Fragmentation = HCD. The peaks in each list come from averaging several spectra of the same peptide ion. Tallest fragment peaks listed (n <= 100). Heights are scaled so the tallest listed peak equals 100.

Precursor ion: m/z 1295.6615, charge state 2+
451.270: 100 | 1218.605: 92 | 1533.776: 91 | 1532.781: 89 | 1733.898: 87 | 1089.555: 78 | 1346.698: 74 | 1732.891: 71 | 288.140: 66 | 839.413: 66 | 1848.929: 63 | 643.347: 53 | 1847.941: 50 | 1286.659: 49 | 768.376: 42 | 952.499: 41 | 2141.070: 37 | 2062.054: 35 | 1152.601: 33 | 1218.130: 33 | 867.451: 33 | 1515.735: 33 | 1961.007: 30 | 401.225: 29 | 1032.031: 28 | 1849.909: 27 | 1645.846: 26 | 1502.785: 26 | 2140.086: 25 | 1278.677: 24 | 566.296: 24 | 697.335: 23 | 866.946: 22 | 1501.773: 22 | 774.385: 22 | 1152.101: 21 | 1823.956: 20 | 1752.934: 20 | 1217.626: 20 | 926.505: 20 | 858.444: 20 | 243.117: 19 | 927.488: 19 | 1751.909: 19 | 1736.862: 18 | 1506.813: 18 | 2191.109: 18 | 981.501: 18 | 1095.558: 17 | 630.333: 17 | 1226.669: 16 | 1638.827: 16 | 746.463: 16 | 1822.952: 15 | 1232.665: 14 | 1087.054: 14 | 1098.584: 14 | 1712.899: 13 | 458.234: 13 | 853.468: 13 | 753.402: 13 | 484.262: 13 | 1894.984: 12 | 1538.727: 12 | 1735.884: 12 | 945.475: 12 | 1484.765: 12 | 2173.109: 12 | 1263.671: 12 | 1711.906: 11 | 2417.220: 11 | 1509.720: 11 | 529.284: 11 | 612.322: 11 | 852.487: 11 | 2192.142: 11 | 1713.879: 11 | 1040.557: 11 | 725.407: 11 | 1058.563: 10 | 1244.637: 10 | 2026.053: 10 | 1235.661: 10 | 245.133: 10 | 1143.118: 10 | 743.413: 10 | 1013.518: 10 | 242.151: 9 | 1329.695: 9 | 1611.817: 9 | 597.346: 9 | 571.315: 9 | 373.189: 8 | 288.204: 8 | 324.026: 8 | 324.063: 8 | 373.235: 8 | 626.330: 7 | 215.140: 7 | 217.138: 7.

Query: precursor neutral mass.
By the relation M = (m/z − 1.00728) × 2, M is 2589.308 Da.

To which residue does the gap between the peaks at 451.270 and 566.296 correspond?
Measured gap 115.026 versus residue mass 115.027: a match to aspartate (D).

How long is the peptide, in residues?
22 amino acid residues.

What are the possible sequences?
GVMLQTLDSLWKEHLAAMDYLR
Reliability: 99%
Also possible: -

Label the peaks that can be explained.
y2+ +LR 288.204, y3+ +Y 451.270, y4+ +D 566.296, y5+ +M 697.335, y6+ +A 768.376, y7+ +A 839.413, y8+ +L 952.499, y9+ +H 1089.555, y10+ +E 1218.605, y11+ +K 1346.698, y12+ +W 1532.781, y13+ +L 1645.846, y14+ +S 1732.891, y14++ 866.946, y15+ +D 1847.941, y16+ +L 1961.007, y17+ +T 2062.054, y18++ +Q 1095.558, y20++ +ML 1217.626, b3+ +GVM 288.140, b4+ +L 401.225, b5+ +Q 529.284, b6+ +T 630.333, b7+ +L 743.413, b8+ +D 858.444, b9+ +S 945.475, b10+ +L 1058.563, b11+ +W 1244.637, b13+ +KE 1501.773, b14+ +H 1638.827, b15+ +L 1751.909, b16+ +A 1822.952, b19+ +AMD 2140.086, y12-NH3+ 1515.735, y18-NH3+ 2173.109, y18-NH3++ 1087.054, y20-NH3+ 2417.220, b6-H2O+ 612.322, b7-H2O+ 725.407, b10-H2O+ 1040.557, b13-NH3+ 1484.765, b15-H2O+ 1733.898, b15-H2O++ 867.451, a4+ 373.235, prec-H2O++ 1286.659, internal TL 215.140, internal ML-CO 217.138, internal LQ 242.151, internal ML 245.133, internal MLQ 373.189, internal QTLD 458.234, y20++ M+1 1218.130, b13+ M+1 1502.785, y12+ M+1 1533.776, b15+ M+1 1752.934, b16+ M+1 1823.956, y15+ M+1 1848.929, y15+ M+2 1849.909, b19+ M+1 2141.070